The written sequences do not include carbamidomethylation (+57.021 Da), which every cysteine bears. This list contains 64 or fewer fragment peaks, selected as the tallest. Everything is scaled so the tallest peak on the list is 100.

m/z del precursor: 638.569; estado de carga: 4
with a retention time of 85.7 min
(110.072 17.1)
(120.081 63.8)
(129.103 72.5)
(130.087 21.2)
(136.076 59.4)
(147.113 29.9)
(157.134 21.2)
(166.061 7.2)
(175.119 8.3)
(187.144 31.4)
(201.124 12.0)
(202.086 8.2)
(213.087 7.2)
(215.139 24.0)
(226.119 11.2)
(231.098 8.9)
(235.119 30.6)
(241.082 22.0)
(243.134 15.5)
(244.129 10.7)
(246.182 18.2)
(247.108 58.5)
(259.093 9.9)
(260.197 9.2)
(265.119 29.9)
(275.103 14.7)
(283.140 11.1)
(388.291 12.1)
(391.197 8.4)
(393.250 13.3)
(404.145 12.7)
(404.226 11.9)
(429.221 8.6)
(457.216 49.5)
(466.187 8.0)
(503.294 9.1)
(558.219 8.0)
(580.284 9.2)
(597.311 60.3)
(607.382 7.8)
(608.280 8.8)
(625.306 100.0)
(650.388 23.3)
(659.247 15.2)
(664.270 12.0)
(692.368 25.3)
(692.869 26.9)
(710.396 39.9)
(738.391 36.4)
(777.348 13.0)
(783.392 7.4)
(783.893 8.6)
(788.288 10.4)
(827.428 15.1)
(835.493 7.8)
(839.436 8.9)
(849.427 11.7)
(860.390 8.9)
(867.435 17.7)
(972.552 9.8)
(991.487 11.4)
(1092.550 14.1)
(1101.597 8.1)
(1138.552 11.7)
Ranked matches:
1) RENGPALEEGDPGQEHDITLFVK (confident)
PTMs: none | Chemical formula: C110H171N31O39 | Calculated monoisotopic mass: 2550.2350 Da | Matched intensity: 53% | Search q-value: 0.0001 | Precursor neutral mass: 2550.247 Da | Order taken from the database: R1-G4, P5-A6, E9-D11, P12-Q14, D17-I18, T19-L20
Labelled peaks:
b6	625.31
y1-18	129.10
F immonium	120.08
a6	597.31
b4	457.22
a7	710.40
b7	738.39
y1	147.11
y12^2+ isotope	692.87
y12^2+	692.37
y1-17	130.09
y2	246.18
b8	867.44
H immonium	110.07
y3	393.25
internal PGQEHD	664.27
b8-18	849.43
internal GPA	226.12
internal PGQ	283.14
y8	972.55
a8	839.44
b6-17	608.28
a4	429.22
y9	1101.60
y5	607.38
y7	835.49

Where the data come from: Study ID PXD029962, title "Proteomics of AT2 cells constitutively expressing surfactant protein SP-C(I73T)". The sample originates from Mus musculus. Sample details: strain: C57BL/6J; material: isolated lung alveolar type 2 cells; genotype: wild type (WT/CreERT). The proteins had been digested by trypsin. Setup: Q Exactive HF, HCD.